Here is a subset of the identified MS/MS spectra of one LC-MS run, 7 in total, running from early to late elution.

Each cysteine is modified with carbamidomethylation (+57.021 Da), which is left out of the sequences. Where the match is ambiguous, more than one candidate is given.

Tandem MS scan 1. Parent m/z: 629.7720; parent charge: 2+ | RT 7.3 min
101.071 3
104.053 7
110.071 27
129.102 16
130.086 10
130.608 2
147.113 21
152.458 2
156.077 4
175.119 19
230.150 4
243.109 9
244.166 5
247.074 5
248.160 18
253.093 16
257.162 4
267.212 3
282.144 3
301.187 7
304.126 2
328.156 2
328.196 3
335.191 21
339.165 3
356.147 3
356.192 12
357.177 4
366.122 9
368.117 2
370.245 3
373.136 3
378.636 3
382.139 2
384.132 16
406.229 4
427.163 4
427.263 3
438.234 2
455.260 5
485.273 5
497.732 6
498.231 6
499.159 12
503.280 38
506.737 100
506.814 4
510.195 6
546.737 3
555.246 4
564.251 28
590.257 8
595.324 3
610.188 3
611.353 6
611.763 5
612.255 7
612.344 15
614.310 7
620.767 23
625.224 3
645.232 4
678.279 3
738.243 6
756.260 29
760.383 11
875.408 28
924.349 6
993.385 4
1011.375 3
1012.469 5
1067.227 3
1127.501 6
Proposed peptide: MDHDEQPASTK
Confidence: secure, 99%
Competing matches: none
Assignments:
506.737	y9^2
503.280	y5
756.260	b6
564.251	y10^2
875.408	y8
110.071	immonium H
620.767	prec-H2O^2
147.113	y1
335.191	y3
248.160	y2
129.102	y1-H2O
384.132	b3
253.093	DH internal
499.159	b4
760.383	y7
130.086	y1-NH3
366.122	b3-H2O
614.310	y6-NH3
104.053	immonium M
1127.501	y10
924.349	b8
498.231	y9-H2O^2 M+1
497.732	y9-H2O^2
510.195	HDEQ internal
738.243	b6-H2O
1012.469	y9
247.074	b2
485.273	y5-H2O
555.246	y10-H2O^2
230.150	y2-H2O
406.229	y4
427.163	b7^2
357.177	PAST internal
378.636	b6^2
101.071	immonium Q
1011.375	b9
373.136	DEQ internal
610.188	b5-H2O
368.117	DHD internal

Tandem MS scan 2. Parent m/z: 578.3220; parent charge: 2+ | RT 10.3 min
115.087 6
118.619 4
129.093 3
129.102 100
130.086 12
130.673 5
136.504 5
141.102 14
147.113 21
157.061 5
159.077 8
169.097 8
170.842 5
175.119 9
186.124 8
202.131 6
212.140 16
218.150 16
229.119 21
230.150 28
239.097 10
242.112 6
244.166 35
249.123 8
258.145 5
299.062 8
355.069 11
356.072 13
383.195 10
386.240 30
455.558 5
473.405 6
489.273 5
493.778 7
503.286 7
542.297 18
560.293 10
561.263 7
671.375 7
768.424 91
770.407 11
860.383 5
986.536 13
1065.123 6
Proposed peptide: ASTKPGVEPAAK
Confidence: secure, 99%
Competing matches: none
Protein match: MBD domain-containing protein (AXG93_673s1180, A0A176WK12); Taxon: Marchantia polymorpha
Assignments:
129.102	y1-H2O
768.424	y8
386.240	y4
147.113	y1
542.297	b6
218.150	y2
130.086	y1-NH3
770.407	b8
383.195	PGVE internal
159.077	b2
671.375	y7
242.112	b3-H2O

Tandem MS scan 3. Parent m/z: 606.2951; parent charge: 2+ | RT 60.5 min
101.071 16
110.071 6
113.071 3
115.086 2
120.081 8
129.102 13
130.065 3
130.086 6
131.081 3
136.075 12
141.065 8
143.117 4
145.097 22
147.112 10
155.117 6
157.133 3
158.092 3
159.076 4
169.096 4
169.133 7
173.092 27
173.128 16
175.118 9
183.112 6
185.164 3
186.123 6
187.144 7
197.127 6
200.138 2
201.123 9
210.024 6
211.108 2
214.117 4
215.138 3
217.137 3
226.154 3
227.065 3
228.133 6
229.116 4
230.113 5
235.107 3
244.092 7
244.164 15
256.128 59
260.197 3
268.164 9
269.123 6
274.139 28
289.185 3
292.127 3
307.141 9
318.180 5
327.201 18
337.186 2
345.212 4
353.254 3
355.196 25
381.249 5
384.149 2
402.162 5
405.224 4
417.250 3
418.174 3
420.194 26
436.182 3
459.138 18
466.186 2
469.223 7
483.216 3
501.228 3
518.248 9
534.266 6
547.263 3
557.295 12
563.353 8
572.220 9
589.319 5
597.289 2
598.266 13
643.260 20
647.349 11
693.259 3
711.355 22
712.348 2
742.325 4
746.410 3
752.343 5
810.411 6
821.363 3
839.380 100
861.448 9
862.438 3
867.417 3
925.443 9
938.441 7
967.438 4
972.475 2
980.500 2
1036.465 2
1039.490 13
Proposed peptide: GTQDVLEFM[Oxidation]R
Confidence: probable, 90%
Competing matches: none
Protein match: Uncharacterized protein (AXG93_1335s1320, A0A176W693); Taxon: Marchantia polymorpha
Assignments:
711.355	y5
101.071	immonium Q
598.266	y4
647.349	y5-CH4SO
518.248	y8-H2O^2
861.448	y7-CH4SO
925.443	y7
175.118	y1
120.081	immonium F
141.065	b2-H2O
469.223	y3
534.266	y4-CH4SO
269.123	b3-H2O
810.411	y6
402.162	b4
159.076	b2
405.224	y3-CH4SO
131.081	a2
501.228	b5
158.092	y1-NH3
483.216	b5-H2O
597.289	prec-H2O^2
384.149	b4-H2O
1036.465	y8-NH3

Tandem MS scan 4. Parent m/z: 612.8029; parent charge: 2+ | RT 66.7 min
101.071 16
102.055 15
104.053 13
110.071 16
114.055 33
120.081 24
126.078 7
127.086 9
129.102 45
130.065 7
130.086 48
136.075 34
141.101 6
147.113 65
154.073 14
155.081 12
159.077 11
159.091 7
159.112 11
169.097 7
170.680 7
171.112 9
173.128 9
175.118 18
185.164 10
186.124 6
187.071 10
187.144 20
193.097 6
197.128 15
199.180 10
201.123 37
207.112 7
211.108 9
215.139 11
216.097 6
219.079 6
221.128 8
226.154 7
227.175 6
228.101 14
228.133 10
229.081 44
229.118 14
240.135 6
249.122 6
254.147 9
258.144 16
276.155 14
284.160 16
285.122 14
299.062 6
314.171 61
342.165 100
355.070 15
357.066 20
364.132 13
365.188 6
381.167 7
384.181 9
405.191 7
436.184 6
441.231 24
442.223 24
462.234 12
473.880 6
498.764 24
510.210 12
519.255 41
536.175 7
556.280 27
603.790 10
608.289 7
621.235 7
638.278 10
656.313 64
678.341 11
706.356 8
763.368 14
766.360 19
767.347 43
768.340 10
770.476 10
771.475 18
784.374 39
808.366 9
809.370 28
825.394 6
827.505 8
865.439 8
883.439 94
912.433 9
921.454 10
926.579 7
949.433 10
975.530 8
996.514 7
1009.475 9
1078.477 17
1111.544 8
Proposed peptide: [Acetyl]-ADIVQHGWEK
Confidence: secure, 99%
Competing matches: none
Protein match: Peroxisomal membrane protein PMP22 (AXG93_2062s1440, A0A176VFB4); Taxon: Marchantia polymorpha
Assignments:
342.165	b3
883.439	y7
147.113	y1
656.313	y5
314.171	a3
130.086	y1-NH3
129.102	y1-H2O
229.081	b2
767.347	y6-NH3
519.255	y4
784.374	y6
201.123	DI-CO internal
114.055	b1
556.280	y9^2
442.223	y7^2
498.764	y8^2
441.231	b4
766.360	y6-H2O
101.071	immonium Q
110.071	immonium H
258.144	y2-H2O
102.055	immonium E
763.368	b7
229.118	DI internal
276.155	y2
462.234	y3
510.210	HGWE internal
603.790	prec-H2O^2
228.133	VQ internal
384.181	y6-NH3^2
706.356	b6
865.439	y7-H2O
1111.544	y9
996.514	y8
381.167	HGW internal
159.091	immonium W

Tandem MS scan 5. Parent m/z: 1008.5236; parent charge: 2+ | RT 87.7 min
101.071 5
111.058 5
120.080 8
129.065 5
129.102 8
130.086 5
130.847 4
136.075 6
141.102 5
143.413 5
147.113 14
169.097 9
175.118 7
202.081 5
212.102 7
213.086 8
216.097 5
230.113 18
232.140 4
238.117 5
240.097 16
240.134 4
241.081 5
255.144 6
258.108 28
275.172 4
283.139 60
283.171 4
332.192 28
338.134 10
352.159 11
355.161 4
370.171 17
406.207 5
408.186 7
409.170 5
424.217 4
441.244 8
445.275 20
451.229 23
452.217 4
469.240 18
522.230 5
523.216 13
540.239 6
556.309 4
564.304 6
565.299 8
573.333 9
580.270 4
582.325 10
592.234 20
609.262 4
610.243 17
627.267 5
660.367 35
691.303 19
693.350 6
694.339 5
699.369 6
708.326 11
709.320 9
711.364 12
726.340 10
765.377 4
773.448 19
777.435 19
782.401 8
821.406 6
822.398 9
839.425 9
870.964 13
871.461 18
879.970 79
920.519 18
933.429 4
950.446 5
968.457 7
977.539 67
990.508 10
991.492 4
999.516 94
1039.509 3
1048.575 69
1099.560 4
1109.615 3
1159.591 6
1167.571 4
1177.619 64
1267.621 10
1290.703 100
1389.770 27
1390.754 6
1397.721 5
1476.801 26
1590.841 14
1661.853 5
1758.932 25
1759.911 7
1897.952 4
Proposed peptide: QEPANSVLEAGFLSQLGQK
Confidence: secure, 99%
Competing matches: none
Assignments:
1290.703	y12
999.516	prec-H2O^2
879.970	y17^2
1048.575	y10
977.539	y9
1177.619	y11
283.139	PAN internal
660.367	y6
332.192	y3
258.108	b2
1389.770	y13
1476.801	y14
1758.932	y17
445.275	y4
773.448	y7
920.519	y8
871.461	y17-NH3^2
230.113	a2
469.240	PANSV internal
610.243	b6-NH3
370.171	PANS internal
240.097	b2-H2O
147.113	y1
1590.841	y15
870.964	y17-H2O^2
523.216	b5-NH3
708.326	b7-H2O
582.325	PANSVL internal
338.134	b3-NH3
726.340	b7
169.097	PA internal
839.425	b8
822.398	b8-NH3
573.333	y5
709.320	b7-NH3
129.102	y1-H2O
120.080	immonium F
968.457	b9
408.186	b4-H2O
821.406	b8-H2O
540.239	b5
241.081	b2-NH3
130.086	y1-NH3
101.071	a1
129.065	AG internal
141.102	PA-CO internal
202.081	NS internal
409.170	b4-NH3
216.097	SQ internal
627.267	b6
522.230	b5-H2O
355.161	b3
275.172	y2
556.309	y5-NH3
609.262	b6-H2O
1039.509	b10

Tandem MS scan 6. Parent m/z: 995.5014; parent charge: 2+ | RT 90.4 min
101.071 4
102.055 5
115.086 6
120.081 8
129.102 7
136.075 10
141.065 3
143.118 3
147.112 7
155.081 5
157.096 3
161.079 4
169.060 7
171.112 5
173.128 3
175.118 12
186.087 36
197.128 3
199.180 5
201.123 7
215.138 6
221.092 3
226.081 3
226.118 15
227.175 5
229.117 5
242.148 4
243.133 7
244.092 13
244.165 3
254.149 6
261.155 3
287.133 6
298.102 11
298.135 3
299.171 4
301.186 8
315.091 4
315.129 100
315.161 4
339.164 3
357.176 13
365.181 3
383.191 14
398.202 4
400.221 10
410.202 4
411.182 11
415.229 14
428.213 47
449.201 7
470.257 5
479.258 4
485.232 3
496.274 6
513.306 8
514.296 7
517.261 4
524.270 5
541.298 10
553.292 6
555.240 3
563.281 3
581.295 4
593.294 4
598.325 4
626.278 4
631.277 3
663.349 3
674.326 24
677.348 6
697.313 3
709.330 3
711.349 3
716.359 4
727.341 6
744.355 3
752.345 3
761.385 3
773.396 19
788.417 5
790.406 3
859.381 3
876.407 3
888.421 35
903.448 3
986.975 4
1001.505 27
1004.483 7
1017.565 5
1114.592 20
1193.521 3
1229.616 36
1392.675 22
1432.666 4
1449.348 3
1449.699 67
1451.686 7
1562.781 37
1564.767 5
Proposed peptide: ANEILGYDLLDVCVNGPK
Confidence: secure, 98%
Competing matches: none
Assignments:
315.129	b3
1449.699	y13
428.213	b4
1562.781	y14
1229.616	y11
186.087	b2
888.421	y8
1001.505	y9
674.326	y6
1392.675	y12
1114.592	y10
773.396	y7
415.229	y4
244.092	NE internal
357.176	NEI internal
411.182	b4-NH3
298.102	b3-NH3
541.298	b5
400.221	a4
136.075	immonium Y
301.186	y3
449.201	LGYD internal
169.060	b2-NH3
514.296	y5
147.112	y1
129.102	y1-H2O
243.133	EI internal
201.123	DL-CO internal
287.133	a3
215.138	EI-CO internal
524.270	b5-NH3
470.257	NEIL internal
155.081	GP internal
227.175	IL internal
171.112	LG internal
199.180	IL-CO internal
229.117	DL internal
102.055	immonium E
1432.666	y13-NH3
410.202	b4-H2O
581.295	b6-NH3
398.202	y4-NH3
744.355	b7-NH3
859.381	b8-NH3
226.081	NE-H2O internal
221.092	GY internal
339.164	NEI-H2O internal
244.165	y2
876.407	b8
143.118	LG-CO internal
761.385	b7

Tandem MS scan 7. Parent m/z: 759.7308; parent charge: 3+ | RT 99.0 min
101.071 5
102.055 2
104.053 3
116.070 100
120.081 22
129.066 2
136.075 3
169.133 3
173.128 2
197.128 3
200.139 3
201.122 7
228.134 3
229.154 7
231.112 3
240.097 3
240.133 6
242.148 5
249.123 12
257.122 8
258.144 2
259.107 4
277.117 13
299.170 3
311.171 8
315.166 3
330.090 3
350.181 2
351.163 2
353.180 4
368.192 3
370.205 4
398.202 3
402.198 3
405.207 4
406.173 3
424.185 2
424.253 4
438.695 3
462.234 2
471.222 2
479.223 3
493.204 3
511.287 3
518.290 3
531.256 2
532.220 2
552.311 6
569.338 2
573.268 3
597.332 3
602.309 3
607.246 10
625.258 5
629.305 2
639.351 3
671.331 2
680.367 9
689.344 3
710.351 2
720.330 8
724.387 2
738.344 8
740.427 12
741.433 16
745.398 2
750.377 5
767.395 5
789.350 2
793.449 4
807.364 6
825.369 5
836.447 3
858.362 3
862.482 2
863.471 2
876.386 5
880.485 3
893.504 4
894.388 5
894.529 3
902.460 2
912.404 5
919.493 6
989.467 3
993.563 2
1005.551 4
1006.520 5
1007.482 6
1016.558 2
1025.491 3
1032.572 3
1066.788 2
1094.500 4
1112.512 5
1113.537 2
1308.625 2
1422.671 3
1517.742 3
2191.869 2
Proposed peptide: EFFSGGLSSISPVNIQQLGSLP
Confidence: secure, 99%
Competing matches: none
Assignments:
116.070	y1
120.081	immonium F
277.117	b2
249.123	a2
607.246	b6-H2O
680.367	PVNIQQ internal
311.171	PVN internal
738.344	b7
720.330	b7-H2O
257.122	QQ internal
229.154	y2
201.122	LS internal
807.364	b8-H2O
552.311	PVNIQ internal
240.133	GLS-H2O internal
1007.482	b10-H2O
1112.512	b11
825.369	b8
242.148	IQ internal
625.258	b6
894.388	b9-H2O
912.404	b9
101.071	immonium Q
1094.500	b11-H2O
259.107	b2-H2O
370.205	IQQ internal
424.253	PVNI internal
1422.671	b14
398.202	SPVN internal
406.173	b3-H2O
197.128	PV internal
493.204	b4-H2O
169.133	PV-CO internal
315.166	SGGL internal
597.332	y6-NH3
1025.491	b10
299.170	QLG internal
200.139	NI-CO internal
228.134	NI internal
1517.742	b15-H2O
258.144	GLS internal
710.351	a7
724.387	y7-H2O
424.185	b3
173.128	LS-CO internal
1308.625	b13
102.055	a1

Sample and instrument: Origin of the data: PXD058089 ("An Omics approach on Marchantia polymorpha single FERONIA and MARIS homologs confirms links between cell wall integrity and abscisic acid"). Sample organism: Marchantia polymorpha. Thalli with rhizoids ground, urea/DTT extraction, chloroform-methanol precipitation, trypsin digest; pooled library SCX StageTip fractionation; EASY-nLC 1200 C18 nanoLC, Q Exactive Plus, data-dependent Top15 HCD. Recorded for this sample: run type: fraction series; material: thallus with rhizoids; pooled conditions: Tak-1, Tak-2, Mpfer-1, Mpmri-1; extract: strong cation exchange fractionation; fraction: SCX fraction 5. The sample was digested using trypsin. Fragmentation was carried out by HCD, with Q Exactive Plus as the instrument.